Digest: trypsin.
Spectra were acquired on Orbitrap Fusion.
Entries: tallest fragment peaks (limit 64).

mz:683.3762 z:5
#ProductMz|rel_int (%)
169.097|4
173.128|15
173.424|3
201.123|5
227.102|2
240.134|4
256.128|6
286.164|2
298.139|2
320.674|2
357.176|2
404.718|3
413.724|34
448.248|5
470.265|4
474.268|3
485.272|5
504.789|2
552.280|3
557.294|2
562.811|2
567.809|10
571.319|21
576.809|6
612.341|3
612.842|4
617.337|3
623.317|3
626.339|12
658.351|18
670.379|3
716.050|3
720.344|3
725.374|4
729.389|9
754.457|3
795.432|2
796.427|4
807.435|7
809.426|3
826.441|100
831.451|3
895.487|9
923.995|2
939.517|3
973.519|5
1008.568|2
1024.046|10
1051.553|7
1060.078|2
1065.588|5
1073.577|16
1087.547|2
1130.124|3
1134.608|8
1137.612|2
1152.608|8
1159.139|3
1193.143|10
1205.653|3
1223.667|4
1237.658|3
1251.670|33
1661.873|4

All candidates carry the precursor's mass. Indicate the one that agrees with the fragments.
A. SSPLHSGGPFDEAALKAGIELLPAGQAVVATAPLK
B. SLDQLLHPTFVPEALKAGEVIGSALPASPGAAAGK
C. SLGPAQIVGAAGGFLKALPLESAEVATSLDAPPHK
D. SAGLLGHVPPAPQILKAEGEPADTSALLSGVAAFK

Choose B, SLDQLLHPTFVPEALKAGEVIGSALPASPGAAAGK.

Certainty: 99%
Explained peaks: 169.097: internal PA, 173.128: a2, 201.123: b2, 227.102: internal PE, 256.128: internal PAS, 286.164: y7^2+, 298.139: b3-H2O, 320.674: y8-H2O^2+, 357.176: internal LDQ, 404.718: y10-H2O^2+, 413.724: y10^2+, 470.265: y11^2+, 474.268: y6, 557.294: b5, 567.809: b10-H2O^2+, 571.319: y7, 576.809: b10^2+, 617.337: b11-H2O^2+, 626.339: b11^2+, 658.351: y8, 670.379: b6, 716.050: b20^3+, 729.389: y9, 807.435: b7, 809.426: y10-NH3, 826.441: y10, 831.451: b15^2+, 895.487: b16^2+, 939.517: y11, 1024.046: b19^2+, 1073.577: b20^2+, 1130.124: b21^2+, 1134.608: b10-H2O, 1152.608: b10, 1193.143: b23-H2O^2+, 1237.658: b24^2+, 1251.670: b11, 1661.873: b15